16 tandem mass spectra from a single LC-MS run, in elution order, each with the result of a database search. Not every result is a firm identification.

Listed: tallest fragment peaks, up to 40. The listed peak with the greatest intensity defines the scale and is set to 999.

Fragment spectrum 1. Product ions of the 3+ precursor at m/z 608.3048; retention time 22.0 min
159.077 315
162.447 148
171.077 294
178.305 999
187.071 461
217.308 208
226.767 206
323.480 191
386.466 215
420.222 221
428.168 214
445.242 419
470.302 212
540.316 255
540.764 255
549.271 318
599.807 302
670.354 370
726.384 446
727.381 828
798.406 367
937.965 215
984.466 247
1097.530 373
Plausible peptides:
1) GEAGKP[Oxidation]GIP[Oxidation]GEAGPQGPSGK (confidence 0.35)
Peak assignments:
ion	m/z
a_2	159.077
int(P[Oxidation]G)	171.077
b_2	187.071
b_9 2+	420.222
y_5	445.242
y_12-NH3 2+	540.764
y_12 2+	549.271
y_7	670.354
b_8	726.384
y_8	727.381
y_9	798.406
y_11	984.466
y_12	1097.530

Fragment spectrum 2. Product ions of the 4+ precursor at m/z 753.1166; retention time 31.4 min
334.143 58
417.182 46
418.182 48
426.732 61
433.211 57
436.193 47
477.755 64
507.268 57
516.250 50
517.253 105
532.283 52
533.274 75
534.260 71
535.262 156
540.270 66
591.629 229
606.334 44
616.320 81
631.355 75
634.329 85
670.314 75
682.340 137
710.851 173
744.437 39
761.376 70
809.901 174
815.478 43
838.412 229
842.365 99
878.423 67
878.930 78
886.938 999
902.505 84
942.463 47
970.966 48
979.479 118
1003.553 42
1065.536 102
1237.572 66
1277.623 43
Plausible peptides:
1) GDPGKDGSAGPIGQPGPTGPSGERGPP[Oxidation]GPP[Oxidation]GAR (confidence 0.30)
Peak assignments:
ion	m/z
y_17 3+	540.270
y_19 3+	591.629
y_14 2+	682.340
y_15 2+	710.851
y_16 2+	761.376
y_17 2+	809.901
y_18 2+	838.412
b_10	842.365
y_19-NH3 2+	878.423
y_19-NH3 2+ isotope	878.930
y_19 2+	886.938
y_20-NH3 2+	942.463
y_21-NH3 2+	970.966
y_21 2+	979.479
b_14	1237.572

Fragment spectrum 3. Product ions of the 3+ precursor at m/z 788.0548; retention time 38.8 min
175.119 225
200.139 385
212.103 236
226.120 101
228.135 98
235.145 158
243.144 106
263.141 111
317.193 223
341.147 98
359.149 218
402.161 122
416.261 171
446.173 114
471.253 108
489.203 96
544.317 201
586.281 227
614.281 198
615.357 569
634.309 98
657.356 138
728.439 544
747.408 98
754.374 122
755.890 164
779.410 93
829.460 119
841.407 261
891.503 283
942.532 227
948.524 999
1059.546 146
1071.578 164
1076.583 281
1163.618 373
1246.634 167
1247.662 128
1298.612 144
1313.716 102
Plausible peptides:
1) NIKDDPASPNM[Oxidation]SQGYLAQVAAR (confidence 0.50)
2) NIKDDPASP[Oxidation]NMSQGYLAQVAAR (confidence 0.45)
Peak assignments, taking the likeliest candidate:
ion	m/z
y_1	175.119
a_2	200.139
int(PN)	212.103
b_2	228.135
y_3	317.193
y_4	416.261
int(SPNM[Oxidation])	446.173
b_4	471.253
y_5	544.317
b_5	586.281
y_6	615.357
y_7	728.439
b_7	754.374
b_8	841.407
y_8	891.503
y_9	948.524
y_10-NH3	1059.546
y_10	1076.583
y_11	1163.618

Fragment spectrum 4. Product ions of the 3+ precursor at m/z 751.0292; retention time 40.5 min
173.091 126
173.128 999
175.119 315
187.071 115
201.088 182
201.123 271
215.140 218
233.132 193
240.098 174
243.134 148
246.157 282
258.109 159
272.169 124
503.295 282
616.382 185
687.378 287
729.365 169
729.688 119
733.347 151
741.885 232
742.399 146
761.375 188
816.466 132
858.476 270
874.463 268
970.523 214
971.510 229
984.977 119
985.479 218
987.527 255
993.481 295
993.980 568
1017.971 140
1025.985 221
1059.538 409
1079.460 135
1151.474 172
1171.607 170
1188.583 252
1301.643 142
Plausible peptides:
1) SLSDEERM[Oxidation]DALENQLKEAR picked at isotope +1 (confidence 0.90)
Peak assignments:
ion	m/z
a_2	173.128
y_1	175.119
b_2	201.123
y_2	246.157
y_4	503.295
y_5	616.382
precursor-CH4SO 3+	729.365
y_7	858.476
y_8	987.527

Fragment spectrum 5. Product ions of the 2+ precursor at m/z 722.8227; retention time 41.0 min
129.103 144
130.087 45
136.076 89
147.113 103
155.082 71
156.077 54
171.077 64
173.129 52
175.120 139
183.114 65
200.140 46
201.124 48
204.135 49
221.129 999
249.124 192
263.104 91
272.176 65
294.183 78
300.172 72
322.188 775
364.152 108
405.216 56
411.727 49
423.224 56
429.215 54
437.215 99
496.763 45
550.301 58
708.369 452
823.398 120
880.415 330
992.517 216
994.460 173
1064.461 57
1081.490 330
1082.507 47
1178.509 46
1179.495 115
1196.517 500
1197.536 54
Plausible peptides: no confident match

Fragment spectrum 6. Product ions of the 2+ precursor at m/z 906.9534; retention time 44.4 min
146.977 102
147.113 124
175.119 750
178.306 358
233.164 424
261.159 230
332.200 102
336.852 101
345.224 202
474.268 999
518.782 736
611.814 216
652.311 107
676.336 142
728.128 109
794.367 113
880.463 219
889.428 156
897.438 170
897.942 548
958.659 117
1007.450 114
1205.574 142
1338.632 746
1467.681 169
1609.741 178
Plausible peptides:
1) FLAEEADRKYDEVAR picked at isotope +1 (confidence 0.99)
Peak assignments:
ion	m/z
y_1	175.119
a_2	233.164
b_2	261.159
b_3	332.200
y_3	345.224
y_4	474.268
y_8 2+	518.782
y_10 2+	611.814
y_11 2+	676.336
y_7	880.463
precursor-H2O 2+	897.438
precursor-NH3 2+	897.942
b_11	1338.632
b_12	1467.681

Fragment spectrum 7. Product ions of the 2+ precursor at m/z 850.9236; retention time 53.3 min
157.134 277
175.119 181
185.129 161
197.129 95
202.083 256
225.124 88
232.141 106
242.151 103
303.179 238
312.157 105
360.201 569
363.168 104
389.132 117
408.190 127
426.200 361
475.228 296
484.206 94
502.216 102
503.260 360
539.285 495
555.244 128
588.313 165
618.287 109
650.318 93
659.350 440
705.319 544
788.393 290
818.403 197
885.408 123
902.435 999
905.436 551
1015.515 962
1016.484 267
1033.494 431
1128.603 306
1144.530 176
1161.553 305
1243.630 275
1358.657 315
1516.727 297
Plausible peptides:
1) KANEVGPWISANEER picked at isotope +1 (confidence 0.70)
2) KAN[Deamidated]EVGPWISANEER (confidence 0.10)
Peak assignments, taking the likeliest candidate:
ion	m/z
y_1	175.119
b_4-NH3	426.200
y_5	618.287
y_6	705.319
y_7	818.403

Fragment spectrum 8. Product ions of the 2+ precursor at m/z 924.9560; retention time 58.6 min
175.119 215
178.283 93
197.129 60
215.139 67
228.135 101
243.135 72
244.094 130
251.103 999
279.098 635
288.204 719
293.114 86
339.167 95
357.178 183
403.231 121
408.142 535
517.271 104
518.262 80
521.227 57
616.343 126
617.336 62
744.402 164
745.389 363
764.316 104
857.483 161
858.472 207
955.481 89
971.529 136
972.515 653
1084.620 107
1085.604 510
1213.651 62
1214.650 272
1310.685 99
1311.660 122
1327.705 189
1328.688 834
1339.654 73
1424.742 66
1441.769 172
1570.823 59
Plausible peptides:
1) DYEINELNIQ[Deamidated]VNDLR (confidence 0.45)
2) DYEINELNIQVN[Deamidated]DLR (confidence 0.30)
3) DYEINELN[Deamidated]IQVNDLR (confidence 0.20)
Peak assignments, taking the likeliest candidate:
ion	m/z
y_1	175.119
int(EI-CO)	215.139
int(IN)	228.135
int(EI)	243.135
int(NE)	244.094
a_2	251.103
b_2	279.098
y_2	288.204
int(YE)	293.114
int(EIN-H2O)	339.167
int(EIN)	357.178
y_3	403.231
b_3	408.142
y_4	517.271
b_4	521.227
y_5	616.343
y_6	745.389
b_6	764.316
y_7	858.472
y_8-NH3	955.481
y_8	972.515
y_9	1085.604
y_10	1214.650
y_11-H2O	1310.685
y_11-NH3	1311.660
y_11	1328.688
y_12-NH3	1424.742
y_12	1441.769
y_13	1570.823

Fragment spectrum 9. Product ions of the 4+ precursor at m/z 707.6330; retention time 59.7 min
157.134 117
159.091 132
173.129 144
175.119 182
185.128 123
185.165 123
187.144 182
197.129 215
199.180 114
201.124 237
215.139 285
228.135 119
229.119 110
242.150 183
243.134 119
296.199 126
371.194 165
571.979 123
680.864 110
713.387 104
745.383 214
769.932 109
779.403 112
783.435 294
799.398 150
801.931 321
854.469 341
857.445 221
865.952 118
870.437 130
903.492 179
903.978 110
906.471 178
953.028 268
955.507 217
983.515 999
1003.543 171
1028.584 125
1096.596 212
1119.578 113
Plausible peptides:
1) LAARLEEAELQIEQLNVKNM[Oxidation]QLEK picked at isotope +1 (confidence 0.80)
2) LAARLEEAELQIEQLNVKNLQM[Oxidation]EK picked at isotope +1 (confidence 0.05)
Peak assignments, taking the likeliest candidate:
ion	m/z
a_2	157.134
b_2	185.128
int(LE-CO)	215.139
int(LN)	228.135
int(LQ)	242.150
int(LE)	243.134
int(ELQ)	371.194
y_11 2+	680.864
y_12-CH4SO 2+	713.387
y_12 2+	745.383
y_13-CH4SO 2+	769.932
b_7	783.435
y_13 2+	801.931
b_8	854.469
y_14-NH3 2+	857.445
y_14 2+	865.952
y_7	906.471
b_9	983.515
b_10	1096.596
y_9	1119.578

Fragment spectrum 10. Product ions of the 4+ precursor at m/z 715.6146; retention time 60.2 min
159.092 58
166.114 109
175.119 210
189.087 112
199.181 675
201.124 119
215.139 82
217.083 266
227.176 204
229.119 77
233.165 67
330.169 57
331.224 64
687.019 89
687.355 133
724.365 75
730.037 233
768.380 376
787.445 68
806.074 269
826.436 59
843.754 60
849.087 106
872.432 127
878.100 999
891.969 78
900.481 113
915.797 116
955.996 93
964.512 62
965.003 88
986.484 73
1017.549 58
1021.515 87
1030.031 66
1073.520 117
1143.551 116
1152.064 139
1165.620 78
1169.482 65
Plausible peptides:
1) IISEIDEMQMQVERAQGLANAAERR picked at isotope +1 (confidence 0.90)
Peak assignments:
ion	m/z
y_2 2+	166.114
y_1	175.119
int(SE-CO)	189.087
a_2	199.181
int(IS)	201.124
int(SE)	217.083
b_2	227.176
int(ID)	229.119
int(ISE)	330.169
y_2	331.224
y_18 3+	687.019
y_18 3+ isotope	687.355
y_19 3+	730.037
y_20 3+	768.380
y_21 3+	806.074
y_15-NH3 2+	826.436
y_22 3+	849.087
y_23 3+	878.100
y_16-NH3 2+	891.969
y_16 2+	900.481
y_24 3+	915.797
y_17-NH3 2+	955.996
y_17 2+	964.512
y_18-NH3 2+	1021.515
y_18 2+	1030.031
y_20-NH3 2+	1143.551
y_20 2+	1152.064

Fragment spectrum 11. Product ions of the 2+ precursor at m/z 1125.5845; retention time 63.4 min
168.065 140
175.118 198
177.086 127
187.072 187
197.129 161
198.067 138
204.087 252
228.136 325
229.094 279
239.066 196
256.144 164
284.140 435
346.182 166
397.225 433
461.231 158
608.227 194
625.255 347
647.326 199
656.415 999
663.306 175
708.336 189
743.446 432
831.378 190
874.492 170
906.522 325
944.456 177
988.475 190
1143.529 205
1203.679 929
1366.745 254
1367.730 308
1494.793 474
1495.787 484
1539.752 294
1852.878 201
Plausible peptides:
1) GELNNNLGAYPSIYSPWLIK picked at isotope +1 (confidence 0.75)
2) GELNN[Deamidated]NLGAYPSIYSPWLIK (confidence 0.05)
Peak assignments, taking the likeliest candidate:
ion	m/z
b_2	187.072
int(LN)	228.136
int(NN)	229.094
int(PW-CO)	256.144
int(PW)	284.140
int(PWL)	397.225
b_6-NH3	625.255
y_5	656.415
y_6	743.446
y_10	1203.679
y_11	1366.745
y_13	1494.793
y_13 isotope	1495.787

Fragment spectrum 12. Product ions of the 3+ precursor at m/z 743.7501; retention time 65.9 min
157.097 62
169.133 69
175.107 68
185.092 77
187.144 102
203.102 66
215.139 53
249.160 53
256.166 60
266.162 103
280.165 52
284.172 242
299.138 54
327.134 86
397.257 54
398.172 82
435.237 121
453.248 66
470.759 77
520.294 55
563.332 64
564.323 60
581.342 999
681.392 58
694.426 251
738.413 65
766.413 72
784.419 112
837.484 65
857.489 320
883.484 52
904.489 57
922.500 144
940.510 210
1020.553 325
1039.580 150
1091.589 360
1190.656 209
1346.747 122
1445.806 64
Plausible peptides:
1) IVQSPPSKTFPSLDTIELQK picked at isotope +1 (confidence 0.30)
2) LINVLNSEGIGNVKTVSSEKK (confidence 0.10)
Peak assignments, taking the likeliest candidate:
ion	m/z
b_8	837.484

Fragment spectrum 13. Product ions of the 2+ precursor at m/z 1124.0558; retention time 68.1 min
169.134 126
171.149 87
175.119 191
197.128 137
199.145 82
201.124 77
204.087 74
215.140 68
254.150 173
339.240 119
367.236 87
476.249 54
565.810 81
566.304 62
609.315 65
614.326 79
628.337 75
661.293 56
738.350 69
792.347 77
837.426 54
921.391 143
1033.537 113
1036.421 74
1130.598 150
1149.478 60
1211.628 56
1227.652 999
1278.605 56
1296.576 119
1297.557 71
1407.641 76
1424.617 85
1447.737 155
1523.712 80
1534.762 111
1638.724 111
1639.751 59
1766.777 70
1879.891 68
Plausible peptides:
1) GPVLLQDVQFLDEMSHFDR picked at isotope +1 (confidence 0.99)
Peak assignments:
ion	m/z
y_1	175.119
b_3	254.150
a_4	339.240
b_4	367.236
y_5	661.293
y_6	792.347
y_7	921.391
y_8	1036.421
y_9	1149.478
y_10	1296.576
y_11	1424.617
y_12	1523.712
y_13	1638.724
y_14	1766.777
y_15	1879.891

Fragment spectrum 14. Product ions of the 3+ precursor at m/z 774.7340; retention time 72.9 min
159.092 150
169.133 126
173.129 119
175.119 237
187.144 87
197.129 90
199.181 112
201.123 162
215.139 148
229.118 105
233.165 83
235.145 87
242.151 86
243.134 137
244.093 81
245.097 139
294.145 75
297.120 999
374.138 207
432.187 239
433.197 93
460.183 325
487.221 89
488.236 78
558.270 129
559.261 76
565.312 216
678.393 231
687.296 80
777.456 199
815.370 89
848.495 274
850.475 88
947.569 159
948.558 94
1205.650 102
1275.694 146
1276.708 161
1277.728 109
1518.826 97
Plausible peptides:
1) QGQYVPMEIAEQ[Deamidated]VAVIYAGVR (confidence 0.75)
2) Q[Deamidated]GQYVPMEIAEQVAVIYAGVR (confidence 0.05)
Peak assignments, taking the likeliest candidate:
ion	m/z
int(VP-CO)	169.133
y_1	175.119
int(VP)	197.129
int(Q[Deamidated]V-CO)	201.123
int(EI-CO)	215.139
int(Q[Deamidated]V)	229.118
int(EI)	243.134
b_3-NH3	297.120
b_4-NH3	460.183
b_5-H2O	558.270
b_5-NH3	559.261
y_5	565.312
y_6	678.393
y_7	777.456
y_8	848.495
y_9	947.569
y_11	1205.650
y_12	1276.708
y_14	1518.826

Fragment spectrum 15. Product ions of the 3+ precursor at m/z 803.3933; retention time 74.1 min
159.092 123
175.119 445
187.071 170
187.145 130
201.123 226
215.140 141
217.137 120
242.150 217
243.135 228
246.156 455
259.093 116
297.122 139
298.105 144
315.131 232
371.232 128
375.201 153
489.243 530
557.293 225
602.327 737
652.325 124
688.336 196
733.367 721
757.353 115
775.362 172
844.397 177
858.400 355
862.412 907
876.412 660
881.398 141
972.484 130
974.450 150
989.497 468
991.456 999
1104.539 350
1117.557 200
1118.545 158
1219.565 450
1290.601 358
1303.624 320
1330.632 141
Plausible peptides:
1) KLEGEMSTLQADLEEMLNEAR picked at isotope +1 (confidence 0.98)
Peak assignments:
ion	m/z
y_1	175.119
int(EG)	187.071
int(TL-CO)	187.145
int(TL)	215.140
int(LQ)	242.150
int(LE)	243.135
y_2	246.156
int(EE)	259.093
int(QAD)	315.131
b_3	371.232
y_3	375.201
y_4	489.243
b_5	557.293
y_5	602.327
b_6	688.336
y_6	733.367
b_7-H2O	757.353
b_7	775.362
y_7-H2O	844.397
b_8-H2O	858.400
y_7	862.412
b_8	876.412
b_9	989.497
y_8	991.456
y_9	1104.539
b_10	1117.557
y_10	1219.565
y_11	1290.601
b_12	1303.624

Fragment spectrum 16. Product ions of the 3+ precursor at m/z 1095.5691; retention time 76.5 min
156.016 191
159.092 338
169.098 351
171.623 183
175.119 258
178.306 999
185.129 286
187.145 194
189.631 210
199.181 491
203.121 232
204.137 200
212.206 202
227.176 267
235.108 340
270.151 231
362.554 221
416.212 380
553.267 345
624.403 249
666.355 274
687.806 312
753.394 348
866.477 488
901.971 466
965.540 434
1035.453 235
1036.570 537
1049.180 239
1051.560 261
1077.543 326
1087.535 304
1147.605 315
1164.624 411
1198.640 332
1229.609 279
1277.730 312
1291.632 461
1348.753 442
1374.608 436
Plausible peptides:
1) M[Oxidation]TQIMFESFNLPATYITIQAVLSLYASGR picked at isotope +3 (confidence 0.50)
2) MTQIMFESFNLPAMYVTIQAVLSLYASGR picked at isotope +3 (confidence 0.35)
Peak assignments, taking the likeliest candidate:
ion	m/z
y_1	175.119
y_5	553.267
y_6	666.355
y_7	753.394
y_8	866.477
y_9	965.540
y_10	1036.570
y_11-NH3	1147.605
y_11	1164.624
y_12	1277.730

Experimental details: Recorded for this sample: organism: Pseudodiploria strigosa; material: coral nubbin (tissue with skeleton). The proteins had been digested by trypsin. The spectra were recorded on Orbitrap Fusion Lumos.